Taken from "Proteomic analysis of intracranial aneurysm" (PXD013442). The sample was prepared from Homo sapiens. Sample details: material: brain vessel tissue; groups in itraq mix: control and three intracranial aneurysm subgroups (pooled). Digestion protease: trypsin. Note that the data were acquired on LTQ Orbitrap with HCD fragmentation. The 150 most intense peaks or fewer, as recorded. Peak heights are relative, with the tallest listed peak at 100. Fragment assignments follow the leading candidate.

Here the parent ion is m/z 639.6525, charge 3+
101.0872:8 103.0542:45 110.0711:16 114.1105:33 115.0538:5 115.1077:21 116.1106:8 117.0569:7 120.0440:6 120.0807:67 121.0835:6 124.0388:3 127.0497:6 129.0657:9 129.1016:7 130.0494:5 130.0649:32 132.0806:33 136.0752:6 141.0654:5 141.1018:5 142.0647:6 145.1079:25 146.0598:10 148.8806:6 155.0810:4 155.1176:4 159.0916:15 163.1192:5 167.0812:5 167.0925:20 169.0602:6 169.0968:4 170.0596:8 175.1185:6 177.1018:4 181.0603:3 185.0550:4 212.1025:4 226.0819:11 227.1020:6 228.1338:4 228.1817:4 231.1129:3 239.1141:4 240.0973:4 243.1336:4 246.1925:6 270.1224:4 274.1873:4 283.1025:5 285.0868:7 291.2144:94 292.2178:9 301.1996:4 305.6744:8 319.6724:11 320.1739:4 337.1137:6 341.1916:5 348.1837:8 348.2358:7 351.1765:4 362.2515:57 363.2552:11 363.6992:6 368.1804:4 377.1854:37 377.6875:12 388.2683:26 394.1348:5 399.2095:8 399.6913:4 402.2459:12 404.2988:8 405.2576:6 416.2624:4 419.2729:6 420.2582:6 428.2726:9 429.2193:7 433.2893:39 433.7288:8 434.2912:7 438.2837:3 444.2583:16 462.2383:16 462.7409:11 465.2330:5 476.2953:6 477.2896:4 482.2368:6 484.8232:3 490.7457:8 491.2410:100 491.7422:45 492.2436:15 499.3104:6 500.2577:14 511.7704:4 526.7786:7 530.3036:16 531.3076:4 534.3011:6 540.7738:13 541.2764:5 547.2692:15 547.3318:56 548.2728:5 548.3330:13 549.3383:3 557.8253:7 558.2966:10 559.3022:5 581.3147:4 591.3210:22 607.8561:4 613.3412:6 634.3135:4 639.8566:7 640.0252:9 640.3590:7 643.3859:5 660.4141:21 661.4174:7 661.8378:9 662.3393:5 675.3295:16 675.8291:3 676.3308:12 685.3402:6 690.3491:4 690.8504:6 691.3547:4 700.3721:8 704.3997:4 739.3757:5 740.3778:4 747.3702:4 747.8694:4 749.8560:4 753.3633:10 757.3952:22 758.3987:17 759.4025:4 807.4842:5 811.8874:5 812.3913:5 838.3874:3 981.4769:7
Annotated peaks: 175.1185 is y1 +R | 399.2095 is y3 +HS | 500.2577 is y4 +T | 613.3412 is y5 +L | 700.3721 is y6 +S | 757.3952 is y7 +G | 547.2692 is b3 +[iTRAQ4plex]-IC[Propionamide]D | 675.3295 is b4 +Q | 110.0711 is H immonium | 159.0916 is W immonium | 145.1079 is intact tag | 114.1105 is reporter ion | 115.1077 is reporter ion | 116.1106 is reporter ion | 548.2728 is b3+i | 676.3308 is b4+i | 758.3987 is y7+i | 759.4025 is y7+2i
Candidates:
#1 [iTRAQ4plex]-IC[Propionamide]DQWDALGSLTHSR (40%)
Neutral mass: 1915.936 Da